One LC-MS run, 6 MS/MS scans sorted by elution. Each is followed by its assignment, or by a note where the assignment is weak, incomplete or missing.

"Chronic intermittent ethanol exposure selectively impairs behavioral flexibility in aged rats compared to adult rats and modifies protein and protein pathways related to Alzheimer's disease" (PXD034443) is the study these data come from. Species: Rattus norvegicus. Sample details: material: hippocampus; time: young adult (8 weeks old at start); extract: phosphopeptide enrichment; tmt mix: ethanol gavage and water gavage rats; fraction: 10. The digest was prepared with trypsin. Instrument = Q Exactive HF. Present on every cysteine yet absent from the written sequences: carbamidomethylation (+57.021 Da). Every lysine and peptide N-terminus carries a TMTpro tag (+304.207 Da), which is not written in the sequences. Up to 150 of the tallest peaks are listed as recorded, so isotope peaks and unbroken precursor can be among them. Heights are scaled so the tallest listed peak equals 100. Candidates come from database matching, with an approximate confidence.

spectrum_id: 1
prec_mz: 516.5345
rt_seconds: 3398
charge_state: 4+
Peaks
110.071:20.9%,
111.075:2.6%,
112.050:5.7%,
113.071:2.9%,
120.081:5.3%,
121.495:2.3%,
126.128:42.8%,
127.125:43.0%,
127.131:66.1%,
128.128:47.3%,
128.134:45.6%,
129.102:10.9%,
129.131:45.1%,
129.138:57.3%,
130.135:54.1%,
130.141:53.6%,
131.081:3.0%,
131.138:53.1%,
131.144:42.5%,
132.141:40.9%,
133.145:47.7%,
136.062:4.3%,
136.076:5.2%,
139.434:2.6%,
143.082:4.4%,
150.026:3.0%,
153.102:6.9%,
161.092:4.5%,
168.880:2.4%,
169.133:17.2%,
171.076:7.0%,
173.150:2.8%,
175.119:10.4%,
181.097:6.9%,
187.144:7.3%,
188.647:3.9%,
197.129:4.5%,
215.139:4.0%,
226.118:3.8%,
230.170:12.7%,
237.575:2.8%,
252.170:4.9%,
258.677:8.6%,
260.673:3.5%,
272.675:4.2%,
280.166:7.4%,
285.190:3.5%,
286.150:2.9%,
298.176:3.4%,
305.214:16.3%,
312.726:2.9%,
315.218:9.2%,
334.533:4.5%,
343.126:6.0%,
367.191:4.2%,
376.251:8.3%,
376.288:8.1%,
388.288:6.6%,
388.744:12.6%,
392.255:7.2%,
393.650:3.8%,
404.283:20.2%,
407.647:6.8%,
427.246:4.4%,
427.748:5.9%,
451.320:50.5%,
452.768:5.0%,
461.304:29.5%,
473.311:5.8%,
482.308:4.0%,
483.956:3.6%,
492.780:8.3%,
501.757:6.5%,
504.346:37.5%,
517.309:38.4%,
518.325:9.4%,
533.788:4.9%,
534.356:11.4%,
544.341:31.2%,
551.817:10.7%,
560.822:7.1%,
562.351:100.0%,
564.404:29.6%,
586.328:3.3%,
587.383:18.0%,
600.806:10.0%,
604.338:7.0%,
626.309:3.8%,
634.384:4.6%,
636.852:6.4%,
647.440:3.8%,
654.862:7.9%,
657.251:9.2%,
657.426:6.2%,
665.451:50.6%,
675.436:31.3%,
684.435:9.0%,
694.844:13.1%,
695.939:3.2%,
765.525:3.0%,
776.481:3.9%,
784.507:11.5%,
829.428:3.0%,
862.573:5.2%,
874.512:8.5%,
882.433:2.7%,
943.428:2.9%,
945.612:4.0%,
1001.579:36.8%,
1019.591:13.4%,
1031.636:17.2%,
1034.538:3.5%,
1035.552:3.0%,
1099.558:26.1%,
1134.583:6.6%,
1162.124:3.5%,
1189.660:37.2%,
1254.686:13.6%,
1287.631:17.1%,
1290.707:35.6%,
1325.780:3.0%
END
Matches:
1) VGTITSTPNRNS(+79.97)K, probability 0.99
Mods: phosphorylation on S12; Precursor mass error: +1.0 ppm; Organism: Rattus norvegicus
Fragment matches: 562.351 [b3] | 127.131 [reporter ion] | 129.138 [reporter ion] | 130.135 [reporter ion] | 130.141 [reporter ion] | 131.138 [reporter ion] | 451.320 [y1] | 133.145 [reporter ion] | 128.128 [reporter ion] | 128.134 [reporter ion] | 129.131 [reporter ion] | 127.125 [reporter ion] | 126.128 [reporter ion] | 131.144 [reporter ion] | 132.141 [reporter ion] | 1189.660 [y8-H3PO4] | 1001.579 [y6-H3PO4] | 1290.707 [y9-H3PO4] | 675.436 [b4] | 544.341 [b3-H2O] | 461.304 [b2] | 1099.558 [y6] | 404.283 [b1] | 1287.631 [y8] | 305.214 [cleaved tag] | 694.844 [y9++] | 534.356 [a3] | 551.817 [y7-H3PO4++] | 600.806 [y7++] | 376.288 [a1] | 187.144 [int TI-CO] | 501.757 [y5++] | 657.426 [b4-H2O] | 452.768 [y5-H3PO4++] | 634.384 [y3-H3PO4] | 197.129 [int TI-H2O] | 367.191 [y6+++] | 215.139 [int TI] | 776.481 [b5] | 647.440 [a4] | 260.673 [y2-H3PO4++]

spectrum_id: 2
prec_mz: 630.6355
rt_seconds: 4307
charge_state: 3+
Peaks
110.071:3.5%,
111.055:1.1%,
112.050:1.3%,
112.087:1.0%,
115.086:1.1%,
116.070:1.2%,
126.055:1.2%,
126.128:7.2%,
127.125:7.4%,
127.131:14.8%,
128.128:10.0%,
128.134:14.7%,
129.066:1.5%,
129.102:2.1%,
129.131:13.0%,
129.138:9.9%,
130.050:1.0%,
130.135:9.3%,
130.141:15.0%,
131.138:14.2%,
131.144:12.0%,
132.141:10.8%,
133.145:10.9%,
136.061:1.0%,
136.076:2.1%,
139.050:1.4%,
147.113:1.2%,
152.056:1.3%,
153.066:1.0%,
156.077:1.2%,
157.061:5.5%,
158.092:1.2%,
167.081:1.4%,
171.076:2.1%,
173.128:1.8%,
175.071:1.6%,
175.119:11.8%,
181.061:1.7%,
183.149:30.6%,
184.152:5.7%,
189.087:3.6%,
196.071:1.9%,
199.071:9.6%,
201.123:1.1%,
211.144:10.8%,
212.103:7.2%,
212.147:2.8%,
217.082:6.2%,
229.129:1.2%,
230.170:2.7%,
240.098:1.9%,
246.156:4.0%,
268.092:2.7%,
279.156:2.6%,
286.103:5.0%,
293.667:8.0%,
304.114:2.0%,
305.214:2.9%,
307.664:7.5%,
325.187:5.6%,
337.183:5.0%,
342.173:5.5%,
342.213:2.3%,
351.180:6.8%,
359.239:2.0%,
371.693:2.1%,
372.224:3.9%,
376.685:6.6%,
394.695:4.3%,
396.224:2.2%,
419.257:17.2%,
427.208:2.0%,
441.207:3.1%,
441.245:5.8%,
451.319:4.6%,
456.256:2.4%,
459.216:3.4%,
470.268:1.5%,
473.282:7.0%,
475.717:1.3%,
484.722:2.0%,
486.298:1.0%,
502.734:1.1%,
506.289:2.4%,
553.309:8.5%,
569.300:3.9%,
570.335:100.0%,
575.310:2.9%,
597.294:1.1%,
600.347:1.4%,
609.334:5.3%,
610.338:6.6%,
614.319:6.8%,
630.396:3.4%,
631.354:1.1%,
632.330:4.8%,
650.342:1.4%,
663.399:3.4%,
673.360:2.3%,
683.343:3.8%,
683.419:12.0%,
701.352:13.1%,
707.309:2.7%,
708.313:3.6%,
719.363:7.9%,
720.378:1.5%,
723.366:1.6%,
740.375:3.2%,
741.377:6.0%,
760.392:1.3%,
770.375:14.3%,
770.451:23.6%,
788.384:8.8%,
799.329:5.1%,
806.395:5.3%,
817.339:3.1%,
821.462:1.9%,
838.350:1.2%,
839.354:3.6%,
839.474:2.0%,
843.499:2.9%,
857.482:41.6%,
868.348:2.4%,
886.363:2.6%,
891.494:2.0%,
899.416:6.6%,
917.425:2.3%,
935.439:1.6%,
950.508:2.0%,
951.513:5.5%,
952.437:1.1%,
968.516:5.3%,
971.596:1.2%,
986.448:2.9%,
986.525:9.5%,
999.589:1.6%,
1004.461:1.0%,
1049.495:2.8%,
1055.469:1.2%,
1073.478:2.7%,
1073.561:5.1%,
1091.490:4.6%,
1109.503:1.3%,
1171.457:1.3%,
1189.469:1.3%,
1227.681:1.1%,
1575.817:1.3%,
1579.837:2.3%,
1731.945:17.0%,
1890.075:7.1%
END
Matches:
1) NSS(+79.97)GSSESSLPNLAR, probability 0.70
2) NSSGS(+79.97)SESSLPNLAR, probability 0.25
Organism: Rattus norvegicus
Fragment matches, taking the likeliest candidate: 570.335 [y5] | 857.482 [y8] | 183.149 [int LP-CO] | 770.451 [y7] | 419.257 [b1] | 130.141 [reporter ion] | 127.131 [reporter ion] | 128.134 [reporter ion] | 131.138 [reporter ion] | 129.131 [reporter ion] | 683.419 [y6] | 131.144 [reporter ion] | 175.119 [y1] | 133.145 [reporter ion] | 132.141 [reporter ion] | 211.144 [int LP] | 128.128 [reporter ion] | 129.138 [reporter ion] | 199.071 [int SE-H2O] | 986.525 [y9] | 130.135 [reporter ion] | 553.309 [y5-NH3] | 719.363 [b5-H3PO4] | 127.125 [reporter ion] | 212.103 [int PN] | 126.128 [reporter ion] | 473.282 [y4] | 217.082 [int SE] | 184.152 [int LP-CO iso1] | 325.187 [int LPN] | 157.061 [int SS-H2O] | 968.516 [y9-H2O] | 806.395 [b6-H3PO4] | 799.329 [b5-H2O] | 1073.561 [y10] | 286.103 [int SSE-H2O] | 632.330 [b4-H3PO4] | 246.156 [y2] | 189.087 [int SE-CO] | 817.339 [b5] | 575.310 [b3-H3PO4] | 305.214 [cleaved tag] | 212.147 [int LP iso1] | 886.363 [b6-H2O] | 506.289 [b2] | 456.256 [y4-NH3] | 342.213 [y6++] | 396.224 [int PNLA] | 359.239 [y3] | 304.114 [int SSE] | 839.474 [y8-H2O] | 173.128 [int SL-CO] | 935.439 [b7-H3PO4] | 175.071 [int SS] | 1109.503 [b9-H3PO4] | 1189.469 [b9-H2O] | 229.129 [y2-NH3] | 158.092 [y1-NH3] | 201.123 [int SL] | 112.087 [immonium R-NH3]

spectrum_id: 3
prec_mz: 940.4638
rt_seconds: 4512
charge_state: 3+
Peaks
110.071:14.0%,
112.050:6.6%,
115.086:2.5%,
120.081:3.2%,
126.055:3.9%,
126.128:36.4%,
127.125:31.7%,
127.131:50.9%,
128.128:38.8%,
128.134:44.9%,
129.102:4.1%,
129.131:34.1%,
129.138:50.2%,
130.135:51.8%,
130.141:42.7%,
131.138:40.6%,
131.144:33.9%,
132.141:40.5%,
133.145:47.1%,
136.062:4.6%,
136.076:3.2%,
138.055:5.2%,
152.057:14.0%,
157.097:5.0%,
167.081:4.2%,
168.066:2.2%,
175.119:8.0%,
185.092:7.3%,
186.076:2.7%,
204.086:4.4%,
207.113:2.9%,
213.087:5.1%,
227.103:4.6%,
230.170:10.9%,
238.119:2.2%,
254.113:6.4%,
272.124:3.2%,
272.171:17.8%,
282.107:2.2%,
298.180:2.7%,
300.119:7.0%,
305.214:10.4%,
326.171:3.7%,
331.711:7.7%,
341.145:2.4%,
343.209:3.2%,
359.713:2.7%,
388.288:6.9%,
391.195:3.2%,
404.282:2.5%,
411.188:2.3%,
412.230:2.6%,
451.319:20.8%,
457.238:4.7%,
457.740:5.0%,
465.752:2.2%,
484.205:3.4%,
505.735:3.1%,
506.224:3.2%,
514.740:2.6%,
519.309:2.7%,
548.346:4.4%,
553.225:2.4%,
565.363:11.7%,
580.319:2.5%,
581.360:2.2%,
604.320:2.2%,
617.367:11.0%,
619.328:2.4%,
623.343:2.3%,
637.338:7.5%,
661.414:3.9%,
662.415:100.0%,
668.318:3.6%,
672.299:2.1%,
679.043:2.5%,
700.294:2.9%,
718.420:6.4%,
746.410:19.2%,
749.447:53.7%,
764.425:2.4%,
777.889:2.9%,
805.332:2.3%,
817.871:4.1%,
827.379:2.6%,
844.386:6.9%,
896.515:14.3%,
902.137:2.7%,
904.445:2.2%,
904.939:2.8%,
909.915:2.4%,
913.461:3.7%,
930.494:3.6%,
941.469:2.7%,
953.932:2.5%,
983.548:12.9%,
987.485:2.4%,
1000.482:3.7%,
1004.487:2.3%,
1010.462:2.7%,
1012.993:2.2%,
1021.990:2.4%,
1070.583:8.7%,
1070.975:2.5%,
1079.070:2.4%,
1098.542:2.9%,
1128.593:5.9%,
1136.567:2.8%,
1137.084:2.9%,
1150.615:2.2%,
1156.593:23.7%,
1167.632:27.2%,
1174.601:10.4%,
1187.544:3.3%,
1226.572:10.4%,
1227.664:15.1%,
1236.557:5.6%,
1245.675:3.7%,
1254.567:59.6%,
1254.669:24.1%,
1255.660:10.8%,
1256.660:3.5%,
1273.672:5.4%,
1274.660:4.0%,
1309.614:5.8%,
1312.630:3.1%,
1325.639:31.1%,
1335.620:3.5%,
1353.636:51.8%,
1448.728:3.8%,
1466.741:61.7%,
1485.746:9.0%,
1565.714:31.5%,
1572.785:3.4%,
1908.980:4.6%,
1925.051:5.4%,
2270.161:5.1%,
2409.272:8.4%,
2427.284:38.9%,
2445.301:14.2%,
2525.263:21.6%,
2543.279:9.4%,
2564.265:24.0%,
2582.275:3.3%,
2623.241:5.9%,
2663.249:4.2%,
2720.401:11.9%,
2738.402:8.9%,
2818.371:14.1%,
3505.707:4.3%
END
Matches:
1) SRS(+79.97)EPSPEVPDSPSSFSPNK, probability 0.90
2) SRSEPS(+79.97)PEVPDSPSSFSPNK, probability 0.05
Mods: phosphorylation on S3; Precursor mass error: +0.9 ppm; Organism: Rattus norvegicus
Fragment matches, taking the likeliest candidate: 662.415 [y3] | 1466.741 [y11] | 1254.567 [b8] | 749.447 [y4] | 130.135 [reporter ion] | 1353.636 [b9] | 127.131 [reporter ion] | 129.138 [reporter ion] | 133.145 [reporter ion] | 128.134 [reporter ion] | 130.141 [reporter ion] | 131.138 [reporter ion] | 132.141 [reporter ion] | 128.128 [reporter ion] | 126.128 [reporter ion] | 129.131 [reporter ion] | 131.144 [reporter ion] | 127.125 [reporter ion] | 1565.714 [b11] | 1325.639 [a9] | 1167.632 [y8] | 1254.669 [y9] | 1156.593 [b8-H3PO4] | 451.319 [y1] | 746.410 [b4-H3PO4] | 896.515 [y5] | 983.548 [y6] | 565.363 [y2] | 617.367 [b3-H3PO4] | 1226.572 [a8] | 305.214 [cleaved tag] | 1070.583 [y7] | 331.711 [y3++] | 185.092 [int PS] | 300.119 [int PDS] | 844.386 [b4] | 254.113 [int SPS-H2O] | 1236.557 [b8-H2O] | 213.087 [int PD] | 157.097 [int PS-CO] | 227.103 [int EP] | 548.346 [b2] | 167.081 [int PS-H2O] | 817.871 [b12-H2O++] | 1448.728 [y11-H2O] | 326.171 [int PEV] | 930.494 [b6-H3PO4] | 668.318 [b9-H2O++] | 1335.620 [b9-H2O] | 484.205 [int PDSPS] | 120.081 [immonium F] | 272.124 [int SPS] | 506.224 [b6-NH3++] | 505.735 [b6-H2O++] | 777.889 [b12-H3PO4++] | 1010.462 [b6-H2O] | 514.740 [b6++] | 1070.975 [b17-NH3++] | 909.915 [b14-H2O++] | 619.328 [y9-NH3++] | 411.188 [int EPSP] | 1150.615 [y8-NH3] | 282.107 [int PDS-H2O] | 465.752 [b6-H3PO4++]

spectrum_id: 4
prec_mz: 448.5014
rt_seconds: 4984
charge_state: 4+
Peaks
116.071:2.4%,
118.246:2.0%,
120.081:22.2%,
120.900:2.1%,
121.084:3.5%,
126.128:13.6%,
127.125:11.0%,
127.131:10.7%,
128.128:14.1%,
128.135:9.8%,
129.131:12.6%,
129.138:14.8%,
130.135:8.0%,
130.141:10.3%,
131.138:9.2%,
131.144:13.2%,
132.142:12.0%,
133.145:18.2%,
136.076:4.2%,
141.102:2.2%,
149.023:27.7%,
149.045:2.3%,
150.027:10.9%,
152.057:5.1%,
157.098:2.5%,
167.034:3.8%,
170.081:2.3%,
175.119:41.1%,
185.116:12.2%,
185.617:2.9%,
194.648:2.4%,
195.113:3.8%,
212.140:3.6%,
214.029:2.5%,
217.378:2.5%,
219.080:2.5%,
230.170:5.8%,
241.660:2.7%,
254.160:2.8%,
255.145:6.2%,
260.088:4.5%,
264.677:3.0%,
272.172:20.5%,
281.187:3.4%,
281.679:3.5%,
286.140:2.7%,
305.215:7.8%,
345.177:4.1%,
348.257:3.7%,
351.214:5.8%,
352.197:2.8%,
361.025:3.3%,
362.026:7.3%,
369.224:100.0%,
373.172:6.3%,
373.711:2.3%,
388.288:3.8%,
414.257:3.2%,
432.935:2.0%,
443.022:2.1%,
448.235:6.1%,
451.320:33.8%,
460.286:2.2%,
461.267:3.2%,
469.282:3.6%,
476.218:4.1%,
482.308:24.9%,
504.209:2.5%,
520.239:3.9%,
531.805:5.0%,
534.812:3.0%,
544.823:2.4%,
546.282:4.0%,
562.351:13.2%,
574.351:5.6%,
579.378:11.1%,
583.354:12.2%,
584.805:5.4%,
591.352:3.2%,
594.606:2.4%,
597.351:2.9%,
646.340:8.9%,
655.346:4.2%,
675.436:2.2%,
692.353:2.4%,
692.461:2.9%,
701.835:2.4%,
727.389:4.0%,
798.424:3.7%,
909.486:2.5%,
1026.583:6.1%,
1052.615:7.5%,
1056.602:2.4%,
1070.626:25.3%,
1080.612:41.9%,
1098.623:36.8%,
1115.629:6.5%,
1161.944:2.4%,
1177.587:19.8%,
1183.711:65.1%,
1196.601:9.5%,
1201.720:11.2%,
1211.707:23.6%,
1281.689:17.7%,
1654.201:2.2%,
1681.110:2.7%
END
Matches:
1) SS(+79.97)LPRPSSILPPR, probability 0.60
2) S(+79.97)SLPRPSSILPPR, probability 0.35
Organism: Rattus norvegicus
Fragment matches, taking the likeliest candidate: 369.224 [y3] | 175.119 [y1] | 1098.623 [b8-H3PO4] | 482.308 [y4] | 1211.707 [b9-H3PO4] | 272.172 [y2] | 133.145 [reporter ion] | 129.138 [reporter ion] | 128.128 [reporter ion] | 126.128 [reporter ion] | 131.144 [reporter ion] | 129.131 [reporter ion] | 185.116 [y3++] | 132.142 [reporter ion] | 127.125 [reporter ion] | 127.131 [reporter ion] | 130.141 [reporter ion] | 128.135 [reporter ion] | 1196.601 [b8] | 131.138 [reporter ion] | 646.340 [b9-H2O++] | 130.135 [reporter ion] | 305.215 [cleaved tag] | 255.145 [y2-NH3] | 351.214 [y3-H2O] | 574.351 [b3-H3PO4] | 655.346 [b9++] | 546.282 [b7-H2O++] | 461.267 [b2-H3PO4] | 414.257 [b5-H3PO4++] | 185.617 [y3++ iso1] | 254.160 [y2-H2O] | 352.197 [y3-NH3] | 241.660 [y4++]

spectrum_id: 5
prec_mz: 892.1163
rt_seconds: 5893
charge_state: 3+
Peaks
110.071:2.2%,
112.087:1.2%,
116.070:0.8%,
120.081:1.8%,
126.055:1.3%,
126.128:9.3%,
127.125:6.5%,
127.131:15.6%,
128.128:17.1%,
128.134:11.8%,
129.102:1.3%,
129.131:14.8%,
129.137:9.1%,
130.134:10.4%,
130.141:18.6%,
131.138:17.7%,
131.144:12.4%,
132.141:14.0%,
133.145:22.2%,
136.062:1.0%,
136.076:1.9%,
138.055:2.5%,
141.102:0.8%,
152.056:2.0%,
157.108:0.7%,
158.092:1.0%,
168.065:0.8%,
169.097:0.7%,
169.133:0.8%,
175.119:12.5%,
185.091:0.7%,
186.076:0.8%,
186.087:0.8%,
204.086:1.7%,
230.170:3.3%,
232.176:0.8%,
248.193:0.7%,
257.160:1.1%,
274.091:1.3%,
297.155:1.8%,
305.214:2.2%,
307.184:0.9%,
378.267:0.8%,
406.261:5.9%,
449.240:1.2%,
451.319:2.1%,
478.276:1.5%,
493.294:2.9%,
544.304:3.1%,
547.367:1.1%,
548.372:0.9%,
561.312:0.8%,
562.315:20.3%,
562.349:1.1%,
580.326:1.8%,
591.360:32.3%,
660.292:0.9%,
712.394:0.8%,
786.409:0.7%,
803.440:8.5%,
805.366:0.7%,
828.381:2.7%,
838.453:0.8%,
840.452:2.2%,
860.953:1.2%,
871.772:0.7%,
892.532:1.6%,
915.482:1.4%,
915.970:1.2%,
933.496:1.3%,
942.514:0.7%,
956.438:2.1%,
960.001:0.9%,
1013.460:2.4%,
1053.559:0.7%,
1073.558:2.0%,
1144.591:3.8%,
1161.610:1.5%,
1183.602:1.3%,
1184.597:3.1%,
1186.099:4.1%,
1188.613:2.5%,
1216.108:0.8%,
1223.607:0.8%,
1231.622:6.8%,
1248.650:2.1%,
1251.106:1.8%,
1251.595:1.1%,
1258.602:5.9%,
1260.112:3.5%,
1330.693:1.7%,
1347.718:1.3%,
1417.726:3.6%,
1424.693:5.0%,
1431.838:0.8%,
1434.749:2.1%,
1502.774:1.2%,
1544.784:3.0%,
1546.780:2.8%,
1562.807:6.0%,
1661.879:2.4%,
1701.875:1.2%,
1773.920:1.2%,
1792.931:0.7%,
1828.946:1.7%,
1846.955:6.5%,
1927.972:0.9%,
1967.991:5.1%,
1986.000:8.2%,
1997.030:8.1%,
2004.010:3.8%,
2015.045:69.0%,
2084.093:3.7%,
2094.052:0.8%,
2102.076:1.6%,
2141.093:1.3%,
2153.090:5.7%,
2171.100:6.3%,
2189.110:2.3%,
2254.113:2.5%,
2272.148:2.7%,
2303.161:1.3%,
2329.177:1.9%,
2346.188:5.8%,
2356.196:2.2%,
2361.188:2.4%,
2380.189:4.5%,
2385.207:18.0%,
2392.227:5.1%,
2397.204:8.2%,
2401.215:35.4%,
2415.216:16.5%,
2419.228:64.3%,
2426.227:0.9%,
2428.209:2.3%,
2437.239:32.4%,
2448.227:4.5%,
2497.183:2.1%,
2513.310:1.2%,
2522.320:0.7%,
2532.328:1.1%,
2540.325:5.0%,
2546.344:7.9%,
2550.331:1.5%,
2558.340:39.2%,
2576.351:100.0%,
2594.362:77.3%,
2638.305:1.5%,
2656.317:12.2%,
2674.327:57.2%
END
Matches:
1) TSS(+79.97)PAQGVGASVSAMRPDLGFVR, probability 0.99
Mods: phosphorylation on S3; Precursor mass error: +0.0 ppm; Organism: Rattus norvegicus
Fragment matches: 2015.045 [y20] | 2674.327 [prec] | 591.360 [y5] | 133.145 [reporter ion] | 562.315 [b3-H3PO4] | 130.141 [reporter ion] | 131.138 [reporter ion] | 128.128 [reporter ion] | 127.131 [reporter ion] | 129.131 [reporter ion] | 132.141 [reporter ion] | 175.119 [y1] | 131.144 [reporter ion] | 128.134 [reporter ion] | 130.134 [reporter ion] | 126.128 [reporter ion] | 129.137 [reporter ion] | 803.440 [y7] | 1986.000 [b18-H3PO4] | 1997.030 [y20-H2O] | 1231.622 [y11-NH3] | 127.125 [reporter ion] | 1846.955 [y18] | 2171.100 [y22-H3PO4] | 1562.807 [y15] | 406.261 [b1] | 1144.591 [y10-NH3] | 1417.726 [y13-NH3] | 1544.784 [y15-H2O] | 493.294 [b2] | 828.381 [b5] | 1013.460 [b7] | 1661.879 [y16] | 305.214 [cleaved tag] | 1434.749 [y13] | 1248.650 [y11] | 956.438 [b6] | 1073.558 [y9-NH3] | 120.081 [immonium F] | 297.155 [int PAQ] | 1828.946 [y18-H2O] | 1330.693 [y12-NH3] | 478.276 [y4] | 1161.610 [y10] | 915.482 [b7-H3PO4] | 2303.161 [b21-H3PO4] | 1347.718 [y12] | 1701.875 [y17-NH3] | 112.087 [immonium R-NH3] | 1773.920 [b16-H3PO4] | 257.160 [y2-NH3] | 158.092 [y1-NH3] | 660.292 [b3] | 378.267 [a1] | 157.108 [y1-H2O] | 786.409 [y7-NH3] | 942.514 [y8-NH3]

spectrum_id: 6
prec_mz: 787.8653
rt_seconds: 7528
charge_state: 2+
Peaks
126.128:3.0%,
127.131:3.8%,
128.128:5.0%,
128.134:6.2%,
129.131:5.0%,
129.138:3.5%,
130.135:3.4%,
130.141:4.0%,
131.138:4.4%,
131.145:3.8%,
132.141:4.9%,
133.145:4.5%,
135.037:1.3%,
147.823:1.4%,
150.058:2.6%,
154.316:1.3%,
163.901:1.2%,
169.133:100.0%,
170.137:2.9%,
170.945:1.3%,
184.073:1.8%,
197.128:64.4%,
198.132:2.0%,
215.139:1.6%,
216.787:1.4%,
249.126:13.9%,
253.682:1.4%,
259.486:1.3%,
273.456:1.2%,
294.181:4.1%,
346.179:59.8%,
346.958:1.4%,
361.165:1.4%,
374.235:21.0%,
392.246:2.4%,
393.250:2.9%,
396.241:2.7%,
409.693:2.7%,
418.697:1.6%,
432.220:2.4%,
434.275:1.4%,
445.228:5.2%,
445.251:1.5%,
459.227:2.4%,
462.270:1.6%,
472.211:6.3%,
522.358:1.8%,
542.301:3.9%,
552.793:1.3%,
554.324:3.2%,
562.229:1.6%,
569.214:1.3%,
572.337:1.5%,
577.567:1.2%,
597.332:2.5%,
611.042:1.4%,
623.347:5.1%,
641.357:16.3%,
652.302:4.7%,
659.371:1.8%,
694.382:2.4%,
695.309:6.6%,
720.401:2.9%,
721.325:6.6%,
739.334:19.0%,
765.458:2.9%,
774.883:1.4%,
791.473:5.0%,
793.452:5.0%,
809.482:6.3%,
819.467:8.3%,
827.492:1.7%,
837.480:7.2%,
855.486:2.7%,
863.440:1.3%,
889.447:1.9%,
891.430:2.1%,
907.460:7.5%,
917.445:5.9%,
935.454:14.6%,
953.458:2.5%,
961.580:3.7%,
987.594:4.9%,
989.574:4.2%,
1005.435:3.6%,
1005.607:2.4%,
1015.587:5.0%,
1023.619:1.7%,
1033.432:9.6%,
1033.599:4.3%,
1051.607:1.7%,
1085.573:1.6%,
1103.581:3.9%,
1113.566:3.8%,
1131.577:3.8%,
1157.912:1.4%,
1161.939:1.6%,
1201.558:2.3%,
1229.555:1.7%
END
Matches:
1) S(+79.97)PTS(+79.97)PVPVPVM, probability 0.95
Mods: phosphorylation on S1 and phosphorylation on S4; Precursor mass error: -1.8 ppm; Organism: Rattus norvegicus
Fragment matches: 346.179 [y3] | 739.334 [b4-H3PO4] | 935.454 [b6-H3PO4] | 249.126 [y2] | 1033.432 [b6] | 472.211 [b1] | 128.134 [reporter ion] | 128.128 [reporter ion] | 129.131 [reporter ion] | 132.141 [reporter ion] | 652.302 [b3-H2O] | 133.145 [reporter ion] | 131.138 [reporter ion] | 294.181 [int PVP] | 130.141 [reporter ion] | 542.301 [y5] | 1131.577 [b8-H3PO4] | 127.131 [reporter ion] | 131.145 [reporter ion] | 1005.435 [a6] | 129.138 [reporter ion] | 130.135 [reporter ion] | 126.128 [reporter ion] | 393.250 [int PVPV] | 150.058 [y1] | 1201.558 [a8] | 1229.555 [b8] | 562.229 [int PTS(+79.97)PV] | 445.251 [y4] | 572.337 [b3-H3PO4]